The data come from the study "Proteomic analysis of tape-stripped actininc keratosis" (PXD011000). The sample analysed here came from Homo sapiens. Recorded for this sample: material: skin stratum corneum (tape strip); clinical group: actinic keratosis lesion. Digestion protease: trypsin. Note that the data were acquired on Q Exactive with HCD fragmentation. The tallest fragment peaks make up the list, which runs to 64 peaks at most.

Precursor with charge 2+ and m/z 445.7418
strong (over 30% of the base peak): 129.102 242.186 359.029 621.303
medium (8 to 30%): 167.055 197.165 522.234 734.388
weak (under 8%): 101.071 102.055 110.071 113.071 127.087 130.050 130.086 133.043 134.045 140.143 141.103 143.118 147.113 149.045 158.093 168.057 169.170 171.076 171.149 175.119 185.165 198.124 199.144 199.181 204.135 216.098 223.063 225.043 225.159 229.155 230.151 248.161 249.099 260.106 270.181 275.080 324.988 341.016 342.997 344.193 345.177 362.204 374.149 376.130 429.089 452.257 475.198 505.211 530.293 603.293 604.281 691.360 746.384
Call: (+57.02)-VIVC(+57.02)NTK
Reliability: 0.85
Not ruled out: none found
Molecular formula: C37H67N11O12S | Error: -0.1 ppm | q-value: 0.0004 | Protein: Galectin-3 (LGALS3, P17931) | Residues: 170-176 | Order not shown by the fragments: none
Peak annotations:
a(1)	129.102
y(1)-NH3	130.086
immonium C(cam)	133.043
y(1)	147.113
int NT	216.098
y(2)-H2O	230.151
a(2)	242.186
y(2)	248.161
int VC(+57.02)	260.106
b(2)	270.181
int C(+57.02)N	275.080
y(3)-H2O	344.193
y(3)-NH3	345.177
y(3)	362.204
int VC(+57.02)N	374.149
int C(+57.02)NT	376.130
int VC(+57.02)NT	475.198
y(4)-NH3	505.211
y(4)	522.234
y(5)-H2O	603.293
y(5)-NH3	604.281
y(5)	621.303
y(6)	734.388